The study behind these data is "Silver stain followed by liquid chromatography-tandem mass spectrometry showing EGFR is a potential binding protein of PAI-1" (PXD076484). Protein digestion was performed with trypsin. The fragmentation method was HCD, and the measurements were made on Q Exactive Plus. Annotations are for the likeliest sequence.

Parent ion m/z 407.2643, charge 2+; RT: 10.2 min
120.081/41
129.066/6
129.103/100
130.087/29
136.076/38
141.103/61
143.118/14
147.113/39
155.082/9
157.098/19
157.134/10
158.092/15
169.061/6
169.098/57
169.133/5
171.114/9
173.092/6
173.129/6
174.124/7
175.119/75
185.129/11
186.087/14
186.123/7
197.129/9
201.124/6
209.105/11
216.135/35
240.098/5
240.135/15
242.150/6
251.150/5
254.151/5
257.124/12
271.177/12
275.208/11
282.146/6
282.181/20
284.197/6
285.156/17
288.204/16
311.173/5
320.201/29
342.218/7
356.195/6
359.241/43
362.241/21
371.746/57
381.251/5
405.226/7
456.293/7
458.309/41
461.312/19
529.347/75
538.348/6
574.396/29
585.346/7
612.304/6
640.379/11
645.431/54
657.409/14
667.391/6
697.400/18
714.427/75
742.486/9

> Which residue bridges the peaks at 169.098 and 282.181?
Subtraction gives 113.083, which matches the residue mass of leucine or isoleucine (L/I) (113.084).

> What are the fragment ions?
147.113  y1+ +K
275.208  y2+ +K
645.431  y5+ +IKE
742.486  y6+ +P
371.746  y6++
169.098  b2+ +AP
282.181  b3+ +I
129.103  y1-H2O+
130.087  y1-NH3+
197.129  b4-NH3++
141.103  a2+

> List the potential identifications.
#1 APIKEKK (prob. 0.90)
Likely co-fragmented peptide: VGQAVALR (2+, m/z 407.25): b2+ 157.098, y1+ 175.119, b3+ 285.156, y2+ 288.204, b4+ 356.195, y3+ 359.241, y4+ 458.309, y5+ 529.347, y6+ 657.409, y7+ 714.427